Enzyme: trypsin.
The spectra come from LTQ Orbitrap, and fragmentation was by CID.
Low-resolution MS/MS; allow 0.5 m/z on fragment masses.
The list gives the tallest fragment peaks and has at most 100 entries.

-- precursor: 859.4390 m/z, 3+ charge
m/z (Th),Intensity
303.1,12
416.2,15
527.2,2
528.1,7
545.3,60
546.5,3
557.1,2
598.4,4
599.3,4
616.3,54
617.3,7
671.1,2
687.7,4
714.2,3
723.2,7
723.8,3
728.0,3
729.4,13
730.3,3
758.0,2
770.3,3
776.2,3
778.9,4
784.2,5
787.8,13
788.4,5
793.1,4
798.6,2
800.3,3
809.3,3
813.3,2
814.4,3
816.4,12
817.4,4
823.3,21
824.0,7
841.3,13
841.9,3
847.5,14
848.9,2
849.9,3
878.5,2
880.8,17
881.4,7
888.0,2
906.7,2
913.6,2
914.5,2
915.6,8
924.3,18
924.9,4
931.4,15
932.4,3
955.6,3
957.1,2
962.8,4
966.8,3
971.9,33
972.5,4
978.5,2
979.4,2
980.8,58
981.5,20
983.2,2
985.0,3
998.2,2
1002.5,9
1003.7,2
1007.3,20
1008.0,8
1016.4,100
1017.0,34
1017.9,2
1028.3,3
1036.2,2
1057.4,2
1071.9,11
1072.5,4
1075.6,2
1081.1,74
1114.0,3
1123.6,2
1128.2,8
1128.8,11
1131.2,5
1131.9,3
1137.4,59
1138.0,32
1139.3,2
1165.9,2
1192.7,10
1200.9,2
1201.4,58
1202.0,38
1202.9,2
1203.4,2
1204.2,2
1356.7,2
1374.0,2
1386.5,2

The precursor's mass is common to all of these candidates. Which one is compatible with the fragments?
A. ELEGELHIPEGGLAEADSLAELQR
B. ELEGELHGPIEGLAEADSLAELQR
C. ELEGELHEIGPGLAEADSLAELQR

Answer B: ELEGELHGPIEGLAEADSLAELQR.

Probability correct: 0.90
Fragment ions:
y2+ 303.1
y3+ 416.2
y4+ 545.3
y5+ 616.3
y6+ 729.4
y7+ 816.4
y8+ 931.4
y9+ 1002.5
b10+ 1075.6
b15++ 787.8
b16++ 823.3
b17++ 880.8
b18++ 924.3
b19++ 980.8
b20++ 1016.4
b21++ 1081.1
b22++ 1137.4
b23++ 1201.4
y5-NH3+ 599.3
y16-H2O++ 847.5
b19-H2O++ 971.9
b20-H2O++ 1007.3
b21-H2O++ 1071.9
b23-H2O++ 1192.7
y4+ isotope 546.5
y5+ isotope 617.3
y6+ isotope 730.3
y7+ isotope 817.4
y8+ isotope 932.4